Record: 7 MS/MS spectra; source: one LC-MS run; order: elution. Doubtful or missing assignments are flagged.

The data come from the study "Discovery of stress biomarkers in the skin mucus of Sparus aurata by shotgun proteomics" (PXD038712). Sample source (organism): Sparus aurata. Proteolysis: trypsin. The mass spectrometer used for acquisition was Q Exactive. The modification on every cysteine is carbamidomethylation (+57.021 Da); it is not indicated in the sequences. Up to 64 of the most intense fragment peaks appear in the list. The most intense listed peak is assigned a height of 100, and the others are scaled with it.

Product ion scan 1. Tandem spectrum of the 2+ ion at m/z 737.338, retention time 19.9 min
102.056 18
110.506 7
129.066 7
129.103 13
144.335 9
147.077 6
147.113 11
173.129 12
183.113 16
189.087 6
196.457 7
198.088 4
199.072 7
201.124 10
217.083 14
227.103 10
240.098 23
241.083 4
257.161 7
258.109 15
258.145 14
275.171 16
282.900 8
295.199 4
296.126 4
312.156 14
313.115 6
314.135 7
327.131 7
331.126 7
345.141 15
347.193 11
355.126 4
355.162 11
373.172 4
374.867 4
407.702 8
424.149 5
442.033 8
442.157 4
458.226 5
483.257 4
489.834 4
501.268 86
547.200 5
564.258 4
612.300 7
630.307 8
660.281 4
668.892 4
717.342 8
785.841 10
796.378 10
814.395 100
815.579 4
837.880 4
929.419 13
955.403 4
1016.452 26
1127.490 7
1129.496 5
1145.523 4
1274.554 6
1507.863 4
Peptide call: QEDSSIPPENETK [0.90]
From protein: Upstream-binding protein 1 (UBP1, A0A671TVT0)
Annotation:
102.056 18 E immonium
110.506 7 ?
129.066 7 ?
129.103 13 y1-H2O
144.335 9 ?
147.077 6 ?
147.113 11 y1
173.129 12 ?
183.113 16 ?
189.087 6 ?
196.457 7 ?
198.088 4 ?
199.072 7 ?
201.124 10 ?
217.083 14 ?
227.103 10 ?
240.098 23 b2-H2O
241.083 4 b2-NH3
257.161 7 ?
258.109 15 b2
258.145 14 ?
275.171 16 ?
282.900 8 ?
295.199 4 ?
296.126 4 ?
312.156 14 ?
313.115 6 ?
314.135 7 ?
327.131 7 ?
331.126 7 ?
345.141 15 a3
347.193 11 ?
355.126 4 b3-H2O
355.162 11 ?
373.172 4 ?
374.867 4 ?
407.702 8 y7(2+)
424.149 5 ?
442.033 8 ?
442.157 4 b4-H2O
458.226 5 ?
483.257 4 ?
489.834 4 ?
501.268 86 ?
547.200 5 b5
564.258 4 ?
612.300 7 ?
630.307 8 ?
660.281 4 b6
668.892 4 ?
717.342 8 y6
785.841 10 ?
796.378 10 y7-H2O
814.395 100 y7
815.579 4 ?
837.880 4 ?
929.419 13 ?
955.403 4 ?
1016.452 26 ?
1127.490 7 ?
1129.496 5 ?
1145.523 4 ?
1274.554 6 ?
1507.863 4 ?

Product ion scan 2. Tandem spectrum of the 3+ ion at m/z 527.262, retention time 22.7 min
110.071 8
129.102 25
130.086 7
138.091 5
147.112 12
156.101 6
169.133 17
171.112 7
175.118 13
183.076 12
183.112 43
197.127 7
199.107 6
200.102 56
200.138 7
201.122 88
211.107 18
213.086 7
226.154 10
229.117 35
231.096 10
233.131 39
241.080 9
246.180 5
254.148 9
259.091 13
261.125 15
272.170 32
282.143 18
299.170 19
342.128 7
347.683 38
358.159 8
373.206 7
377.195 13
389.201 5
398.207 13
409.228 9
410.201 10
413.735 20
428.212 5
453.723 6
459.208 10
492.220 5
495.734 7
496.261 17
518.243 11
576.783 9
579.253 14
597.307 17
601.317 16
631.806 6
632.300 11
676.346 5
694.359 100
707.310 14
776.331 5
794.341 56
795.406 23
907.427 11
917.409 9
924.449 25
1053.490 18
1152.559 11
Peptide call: EVAQVEETPTSHPR [0.99]
From protein: Proline rich coiled-coil 2C (PRRC2C, A0A671UYW5)
Annotation:
110.071 8 H immonium
129.102 25 ?
130.086 7 ?
138.091 5 ?
147.112 12 ?
156.101 6 ?
169.133 17 ?
171.112 7 internal VA
175.118 13 y1
183.076 12 ?
183.112 43 ?
197.127 7 ?
199.107 6 internal TP
200.102 56 internal AQ
200.138 7 ?
201.122 88 a2
211.107 18 b2-H2O
213.086 7 internal ET-H2O
226.154 10 ?
229.117 35 b2
231.096 10 internal ET
233.131 39 ?
241.080 9 internal EE-H2O
246.180 5 ?
254.148 9 ?
259.091 13 internal EE
261.125 15 ?
272.170 32 y2
282.143 18 b3-H2O
299.170 19 internal VAQ
342.128 7 ?
347.683 38 y6(2+)
358.159 8 internal VEE
373.206 7 ?
377.195 13 ?
389.201 5 y7-H2O(2+)
398.207 13 y7(2+)
409.228 9 y3
410.201 10 b4-H2O
413.735 20 ?
428.212 5 b4
453.723 6 y8-H2O(2+)
459.208 10 internal VEET
492.220 5 ?
495.734 7 ?
496.261 17 y4
518.243 11 y9-H2O(2+)
576.783 9 y10(2+)
579.253 14 ?
597.307 17 y5
601.317 16 ?
631.806 6 y11-H2O(2+)
632.300 11 y11-NH3(2+)
676.346 5 y6-H2O
694.359 100 y6
707.310 14 ?
776.331 5 ?
794.341 56 ?
795.406 23 y7
907.427 11 y8-NH3
917.409 9 ?
924.449 25 y8
1053.490 18 y9
1152.559 11 y10

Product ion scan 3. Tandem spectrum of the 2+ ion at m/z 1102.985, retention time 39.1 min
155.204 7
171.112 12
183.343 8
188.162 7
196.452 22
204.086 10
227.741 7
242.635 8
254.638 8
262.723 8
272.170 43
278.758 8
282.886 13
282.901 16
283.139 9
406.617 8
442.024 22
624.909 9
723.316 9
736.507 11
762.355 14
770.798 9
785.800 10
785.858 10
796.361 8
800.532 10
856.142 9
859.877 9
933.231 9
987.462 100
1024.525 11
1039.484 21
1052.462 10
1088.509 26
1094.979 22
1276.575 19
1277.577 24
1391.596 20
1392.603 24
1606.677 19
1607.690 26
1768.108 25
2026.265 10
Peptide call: TPGQSQSQDGMTPQSGGGMTPR [0.90]
From protein: Cell division cycle 5-like protein (CDC5L, A0A671VPG4)
Annotation:
155.204 7 ?
171.112 12 a2
183.343 8 ?
188.162 7 ?
196.452 22 ?
204.086 10 ?
227.741 7 ?
242.635 8 ?
254.638 8 ?
262.723 8 ?
272.170 43 y2
278.758 8 ?
282.886 13 ?
282.901 16 ?
283.139 9 internal PGQ
406.617 8 ?
442.024 22 ?
624.909 9 ?
723.316 9 ?
736.507 11 ?
762.355 14 y8
770.798 9 ?
785.800 10 ?
785.858 10 ?
796.361 8 b8-H2O
800.532 10 ?
856.142 9 ?
859.877 9 ?
933.231 9 ?
987.462 100 y10
1024.525 11 ?
1039.484 21 ?
1052.462 10 y21(2+)
1088.509 26 y11
1094.979 22 ?
1276.575 19 y13
1277.577 24 y13 iso1
1391.596 20 y14
1392.603 24 y14 iso1
1606.677 19 y16
1607.690 26 y16 iso1
1768.108 25 ?
2026.265 10 ?

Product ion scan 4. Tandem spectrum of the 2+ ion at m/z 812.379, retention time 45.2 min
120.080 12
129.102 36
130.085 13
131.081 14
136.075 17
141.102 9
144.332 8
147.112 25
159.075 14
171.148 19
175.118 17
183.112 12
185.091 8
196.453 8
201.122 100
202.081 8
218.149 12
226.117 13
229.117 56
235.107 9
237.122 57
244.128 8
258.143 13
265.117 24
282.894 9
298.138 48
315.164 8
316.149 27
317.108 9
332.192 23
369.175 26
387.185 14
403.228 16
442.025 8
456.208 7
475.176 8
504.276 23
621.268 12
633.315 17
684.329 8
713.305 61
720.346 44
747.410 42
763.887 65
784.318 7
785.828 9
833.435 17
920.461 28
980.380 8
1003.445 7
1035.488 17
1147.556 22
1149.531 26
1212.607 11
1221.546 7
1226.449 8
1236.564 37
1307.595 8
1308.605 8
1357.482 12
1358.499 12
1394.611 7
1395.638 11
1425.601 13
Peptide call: VVPSADEHFYCATK [0.60]
Annotation:
120.080 12 F immonium
129.102 36 y1-H2O
130.085 13 y1-NH3
131.081 14 ?
136.075 17 Y immonium
141.102 9 ?
144.332 8 ?
147.112 25 y1
159.075 14 ?
171.148 19 a2
175.118 17 ?
183.112 12 ?
185.091 8 ?
196.453 8 ?
201.122 100 ?
202.081 8 ?
218.149 12 ?
226.117 13 ?
229.117 56 ?
235.107 9 ?
237.122 57 ?
244.128 8 ?
258.143 13 ?
265.117 24 ?
282.894 9 ?
298.138 48 ?
315.164 8 ?
316.149 27 ?
317.108 9 ?
332.192 23 ?
369.175 26 ?
387.185 14 ?
403.228 16 ?
442.025 8 ?
456.208 7 ?
475.176 8 ?
504.276 23 ?
621.268 12 y10(2+)
633.315 17 ?
684.329 8 ?
713.305 61 y12(2+)
720.346 44 ?
747.410 42 ?
763.887 65 ?
784.318 7 ?
785.828 9 ?
833.435 17 ?
920.461 28 ?
980.380 8 ?
1003.445 7 ?
1035.488 17 ?
1147.556 22 ?
1149.531 26 ?
1212.607 11 ?
1221.546 7 ?
1226.449 8 ?
1236.564 37 ?
1307.595 8 ?
1308.605 8 ?
1357.482 12 ?
1358.499 12 ?
1394.611 7 ?
1395.638 11 ?
1425.601 13 y12

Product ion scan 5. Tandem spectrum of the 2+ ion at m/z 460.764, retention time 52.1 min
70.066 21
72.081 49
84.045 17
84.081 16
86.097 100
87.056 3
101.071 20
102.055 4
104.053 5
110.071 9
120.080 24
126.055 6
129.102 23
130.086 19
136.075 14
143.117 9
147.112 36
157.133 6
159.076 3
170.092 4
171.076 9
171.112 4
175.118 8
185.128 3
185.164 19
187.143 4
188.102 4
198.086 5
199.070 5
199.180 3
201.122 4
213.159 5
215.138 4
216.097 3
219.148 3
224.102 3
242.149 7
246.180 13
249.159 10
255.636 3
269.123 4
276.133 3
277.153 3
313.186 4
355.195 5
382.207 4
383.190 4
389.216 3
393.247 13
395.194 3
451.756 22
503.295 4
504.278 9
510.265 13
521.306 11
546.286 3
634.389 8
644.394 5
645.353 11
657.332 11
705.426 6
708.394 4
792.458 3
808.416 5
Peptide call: QSALQFVK [0.99]
From protein: Interferon-induced protein 44-like (LOC115574114, A0A671TXC7)
Annotation:
70.066 21 ?
72.081 49 V immonium
84.045 17 Q-NH3 immonium
84.081 16 K-NH3 immonium
86.097 100 L/I immonium
87.056 3 ?
101.071 20 a1
102.055 4 ?
104.053 5 ?
110.071 9 ?
120.080 24 F immonium
126.055 6 ?
129.102 23 y1-H2O
130.086 19 y1-NH3
136.075 14 ?
143.117 9 ?
147.112 36 y1
157.133 6 internal AL-CO
159.076 3 internal SA
170.092 4 ?
171.076 9 ?
171.112 4 ?
175.118 8 ?
185.128 3 internal AL
185.164 19 ?
187.143 4 ?
188.102 4 a2
198.086 5 b2-H2O
199.070 5 b2-NH3
199.180 3 ?
201.122 4 ?
213.159 5 ?
215.138 4 ?
216.097 3 b2
219.148 3 ?
224.102 3 ?
242.149 7 internal LQ
246.180 13 y2
249.159 10 ?
255.636 3 ?
269.123 4 b3-H2O
276.133 3 internal QF
277.153 3 ?
313.186 4 internal ALQ
355.195 5 ?
382.207 4 b4-H2O
383.190 4 b4-NH3
389.216 3 internal LQF
393.247 13 y3
395.194 3 ?
451.756 22 precursor-H2O(2+)
503.295 4 y4-H2O
504.278 9 y4-NH3
510.265 13 b5-H2O
521.306 11 y4
546.286 3 ?
634.389 8 y5
644.394 5 ?
645.353 11 ?
657.332 11 b6-H2O
705.426 6 y6
708.394 4 ?
792.458 3 y7
808.416 5 ?

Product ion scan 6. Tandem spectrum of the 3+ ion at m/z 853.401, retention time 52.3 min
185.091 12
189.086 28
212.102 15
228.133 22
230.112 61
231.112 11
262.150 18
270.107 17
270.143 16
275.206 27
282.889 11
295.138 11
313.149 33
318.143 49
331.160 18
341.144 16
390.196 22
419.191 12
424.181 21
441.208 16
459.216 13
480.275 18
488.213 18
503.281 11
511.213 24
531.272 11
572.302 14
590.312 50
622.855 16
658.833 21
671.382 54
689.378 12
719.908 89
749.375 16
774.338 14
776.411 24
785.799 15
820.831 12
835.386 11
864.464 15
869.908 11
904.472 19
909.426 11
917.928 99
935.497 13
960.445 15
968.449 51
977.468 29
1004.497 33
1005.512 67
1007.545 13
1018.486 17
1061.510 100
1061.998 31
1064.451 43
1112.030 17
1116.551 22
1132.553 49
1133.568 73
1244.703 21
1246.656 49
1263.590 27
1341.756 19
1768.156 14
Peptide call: TSFTSVTPASSTQMAGPSASGSGADKK [0.90]
From protein: mRNA m(6)A methyltransferase (METTL3, A0A671UJ45)
Annotation:
185.091 12 ?
189.086 28 b2
212.102 15 ?
228.133 22 ?
230.112 61 ?
231.112 11 ?
262.150 18 ?
270.107 17 ?
270.143 16 internal TPA
275.206 27 y2
282.889 11 ?
295.138 11 ?
313.149 33 internal AGPS
318.143 49 b3-H2O
331.160 18 ?
341.144 16 ?
390.196 22 ?
419.191 12 b4-H2O
424.181 21 ?
441.208 16 ?
459.216 13 ?
480.275 18 ?
488.213 18 ?
503.281 11 ?
511.213 24 ?
531.272 11 ?
572.302 14 ?
590.312 50 ?
622.855 16 ?
658.833 21 ?
671.382 54 ?
689.378 12 ?
719.908 89 ?
749.375 16 y8
774.338 14 ?
776.411 24 ?
785.799 15 ?
820.831 12 ?
835.386 11 ?
864.464 15 ?
869.908 11 ?
904.472 19 ?
909.426 11 ?
917.928 99 y20(2+)
935.497 13 ?
960.445 15 ?
968.449 51 y21(2+)
977.468 29 ?
1004.497 33 y11
1005.512 67 ?
1007.545 13 ?
1018.486 17 ?
1061.510 100 y12
1061.998 31 ?
1064.451 43 ?
1112.030 17 y24(2+)
1116.551 22 ?
1132.553 49 y13
1133.568 73 ?
1244.703 21 ?
1246.656 49 ?
1263.590 27 y14
1341.756 19 ?
1768.156 14 ?

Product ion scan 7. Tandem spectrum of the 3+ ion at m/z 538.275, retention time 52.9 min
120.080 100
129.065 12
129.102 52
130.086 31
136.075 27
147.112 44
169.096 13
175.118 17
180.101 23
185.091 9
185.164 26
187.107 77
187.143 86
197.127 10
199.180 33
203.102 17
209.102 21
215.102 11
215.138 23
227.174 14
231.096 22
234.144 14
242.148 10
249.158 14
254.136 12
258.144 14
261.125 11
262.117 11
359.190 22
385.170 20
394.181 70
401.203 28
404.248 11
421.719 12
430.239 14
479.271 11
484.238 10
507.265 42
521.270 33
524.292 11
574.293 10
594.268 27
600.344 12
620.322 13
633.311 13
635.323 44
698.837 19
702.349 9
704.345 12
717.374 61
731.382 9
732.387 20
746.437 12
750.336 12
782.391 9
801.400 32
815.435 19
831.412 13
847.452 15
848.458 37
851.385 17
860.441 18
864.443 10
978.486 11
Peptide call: HAGQLQFNPSEAVSK [0.99]
From protein: BRISC and BRCA1-A complex member 1 (BABAM1, A0A671XVE1)
Annotation:
120.080 100 F immonium
129.065 12 ?
129.102 52 y1-H2O
130.086 31 y1-NH3
136.075 27 ?
147.112 44 y1
169.096 13 ?
175.118 17 ?
180.101 23 ?
185.091 9 ?
185.164 26 ?
187.107 77 ?
187.143 86 ?
197.127 10 ?
199.180 33 ?
203.102 17 ?
209.102 21 b2
215.102 11 ?
215.138 23 ?
227.174 14 ?
231.096 22 ?
234.144 14 y2
242.148 10 ?
249.158 14 ?
254.136 12 b5(2+)
258.144 14 y5-H2O(2+)
261.125 11 ?
262.117 11 ?
359.190 22 y7(2+)
385.170 20 internal PSEA
394.181 70 b4
401.203 28 ?
404.248 11 y4
421.719 12 ?
430.239 14 ?
479.271 11 a5
484.238 10 internal PSEAV
507.265 42 b5
521.270 33 ?
524.292 11 ?
574.293 10 ?
594.268 27 ?
600.344 12 ?
620.322 13 y6
633.311 13 ?
635.323 44 b6
698.837 19 ?
702.349 9 ?
704.345 12 ?
717.374 61 y7
731.382 9 ?
732.387 20 ?
746.437 12 ?
750.336 12 ?
782.391 9 b7
801.400 32 ?
815.435 19 ?
831.412 13 y8
847.452 15 ?
848.458 37 ?
851.385 17 ?
860.441 18 ?
864.443 10 ?
978.486 11 y9